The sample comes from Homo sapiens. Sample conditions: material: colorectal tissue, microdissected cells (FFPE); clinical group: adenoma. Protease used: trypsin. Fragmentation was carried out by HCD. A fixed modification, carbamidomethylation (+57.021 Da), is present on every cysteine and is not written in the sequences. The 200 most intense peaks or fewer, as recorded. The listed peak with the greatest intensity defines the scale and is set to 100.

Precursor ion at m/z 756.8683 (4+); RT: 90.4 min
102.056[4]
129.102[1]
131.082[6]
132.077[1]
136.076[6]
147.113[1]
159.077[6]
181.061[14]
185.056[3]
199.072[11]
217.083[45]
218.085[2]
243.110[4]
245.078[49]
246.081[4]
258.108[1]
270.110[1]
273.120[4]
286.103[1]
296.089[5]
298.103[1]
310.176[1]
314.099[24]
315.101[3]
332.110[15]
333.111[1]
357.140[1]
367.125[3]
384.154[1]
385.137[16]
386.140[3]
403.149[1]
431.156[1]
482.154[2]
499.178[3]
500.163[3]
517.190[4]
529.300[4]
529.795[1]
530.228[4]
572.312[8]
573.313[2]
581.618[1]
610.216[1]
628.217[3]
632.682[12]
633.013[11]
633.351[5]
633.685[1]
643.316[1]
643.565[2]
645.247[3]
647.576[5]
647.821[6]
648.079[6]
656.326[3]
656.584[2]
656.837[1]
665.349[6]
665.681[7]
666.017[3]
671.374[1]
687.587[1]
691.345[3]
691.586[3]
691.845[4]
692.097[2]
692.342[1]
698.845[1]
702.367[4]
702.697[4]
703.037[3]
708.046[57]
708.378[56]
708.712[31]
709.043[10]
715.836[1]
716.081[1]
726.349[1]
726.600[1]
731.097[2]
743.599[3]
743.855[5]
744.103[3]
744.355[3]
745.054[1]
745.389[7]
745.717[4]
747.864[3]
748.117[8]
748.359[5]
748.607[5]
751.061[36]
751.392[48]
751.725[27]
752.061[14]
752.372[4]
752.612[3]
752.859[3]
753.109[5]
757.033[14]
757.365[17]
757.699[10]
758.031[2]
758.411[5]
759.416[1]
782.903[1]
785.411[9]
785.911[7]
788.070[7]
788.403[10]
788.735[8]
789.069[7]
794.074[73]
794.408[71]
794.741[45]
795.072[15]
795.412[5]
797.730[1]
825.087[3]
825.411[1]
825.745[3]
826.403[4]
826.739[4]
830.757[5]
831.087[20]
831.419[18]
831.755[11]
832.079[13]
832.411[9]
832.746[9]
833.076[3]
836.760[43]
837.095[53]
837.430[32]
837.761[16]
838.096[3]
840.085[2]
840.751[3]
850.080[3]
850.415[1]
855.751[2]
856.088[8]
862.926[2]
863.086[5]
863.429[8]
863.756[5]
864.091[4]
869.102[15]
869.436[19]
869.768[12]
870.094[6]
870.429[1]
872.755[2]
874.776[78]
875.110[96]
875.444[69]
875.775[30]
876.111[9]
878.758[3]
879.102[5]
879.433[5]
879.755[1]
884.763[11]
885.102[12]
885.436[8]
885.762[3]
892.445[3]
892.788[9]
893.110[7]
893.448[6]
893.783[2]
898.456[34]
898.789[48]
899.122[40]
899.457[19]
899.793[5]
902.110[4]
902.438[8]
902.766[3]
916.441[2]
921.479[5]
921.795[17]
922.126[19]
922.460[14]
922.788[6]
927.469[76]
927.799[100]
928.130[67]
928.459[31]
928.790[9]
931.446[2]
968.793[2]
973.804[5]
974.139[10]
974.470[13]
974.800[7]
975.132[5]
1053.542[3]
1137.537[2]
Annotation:
147.113,y1
529.300,y8^2+
785.411,y13^2+
632.682,y16^3+
708.046,y18^3+
751.061,y19^3+
794.074,y20^3+
836.760,y21^3+
874.776,y22^3+
898.456,y23^3+
927.469,y24^3+
245.078,b2
332.110,b3
403.149,b4
517.190,b5
645.247,b6
129.102,y1-H2O
314.099,b3-H2O
385.137,b4-H2O
499.178,b5-H2O
500.163,b5-NH3
628.217,b6-NH3
217.083,a2
752.372,p-H2O^4+
752.612,p-NH3^4+
131.082,int. SA-CO
159.077,int. SA
243.110,int. NQ
258.108,int. QE
273.120,int. SAN
102.056,immonium E
218.085,a2 M+1
246.081,b2 M+1
315.101,b3-H2O M+1
333.111,b3 M+1
386.140,b4-H2O M+1
633.013,y16^3+ M+1
633.351,y16^3+ M+2
633.685,y16^3+ M+3
708.378,y18^3+ M+1
708.712,y18^3+ M+2
709.043,y18^3+ M+3
751.392,y19^3+ M+1
751.725,y19^3+ M+2
752.061,y19^3+ M+3
752.859,p-NH3^4+ M+1
753.109,p-NH3^4+ M+2
785.911,y13^2+ M+1
794.408,y20^3+ M+1
794.741,y20^3+ M+2
795.072,y20^3+ M+3
837.095,y21^3+ M+1
837.430,y21^3+ M+2
837.761,y21^3+ M+3
875.110,y22^3+ M+1
875.444,y22^3+ M+2
875.775,y22^3+ M+3
898.789,y23^3+ M+1
899.122,y23^3+ M+2
899.457,y23^3+ M+3
927.799,y24^3+ M+1
928.130,y24^3+ M+2
928.459,y24^3+ M+3
Best candidate: DESANQEEPEARVPAQSESVRRPWEK
P(correct): 90%
Mods: none
Mass error: +3.6 ppm
Matched intensity: 69%
Backbone bonds with an ion: 11 of 25
Protein: Vasodilator-stimulated phosphoprotein (VASP, P50552)
Location: 287-312
Species: Homo sapiens
Precursor neutral mass: 3023.444 Da